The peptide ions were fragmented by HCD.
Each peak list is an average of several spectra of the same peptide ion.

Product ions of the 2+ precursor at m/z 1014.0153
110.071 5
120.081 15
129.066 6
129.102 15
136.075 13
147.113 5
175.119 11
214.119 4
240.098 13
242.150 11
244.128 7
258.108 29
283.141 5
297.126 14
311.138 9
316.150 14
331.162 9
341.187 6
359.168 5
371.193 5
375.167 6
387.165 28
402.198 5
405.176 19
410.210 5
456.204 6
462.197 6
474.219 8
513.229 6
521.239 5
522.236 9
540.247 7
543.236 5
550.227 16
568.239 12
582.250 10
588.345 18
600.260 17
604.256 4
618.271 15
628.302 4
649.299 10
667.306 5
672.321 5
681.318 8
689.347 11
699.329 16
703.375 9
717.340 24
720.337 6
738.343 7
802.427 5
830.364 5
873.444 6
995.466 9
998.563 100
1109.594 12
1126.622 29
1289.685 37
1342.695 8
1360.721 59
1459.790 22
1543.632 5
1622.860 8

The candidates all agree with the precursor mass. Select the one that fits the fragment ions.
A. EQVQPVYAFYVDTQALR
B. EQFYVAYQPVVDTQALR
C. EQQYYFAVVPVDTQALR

B: EQFYVAYQPVVDTQALR. A count of matched b and y ions gives 5 for A, 14 for B and 6 for C.

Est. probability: 99%
Fragment assignments:
m/z 120.081: imm. F
m/z 136.075: imm. Y
m/z 175.119: y1
m/z 240.098: b2-H2O
m/z 258.108: b2
m/z 283.141: int. FY-CO
m/z 311.138: int. FY
m/z 316.150: int. VDT
m/z 387.165: b3-H2O
m/z 405.176: b3
m/z 410.210: int. FYV
m/z 540.247: a4
m/z 550.227: b4-H2O
m/z 568.239: b4
m/z 588.345: y5
m/z 649.299: b5-H2O
m/z 667.306: b5
m/z 703.375: y6
m/z 720.337: b6-H2O
m/z 738.343: b6
m/z 998.563: y9
m/z 1109.594: y10-NH3
m/z 1126.622: y10
m/z 1289.685: y11
m/z 1360.721: y12
m/z 1459.790: y13
m/z 1622.860: y14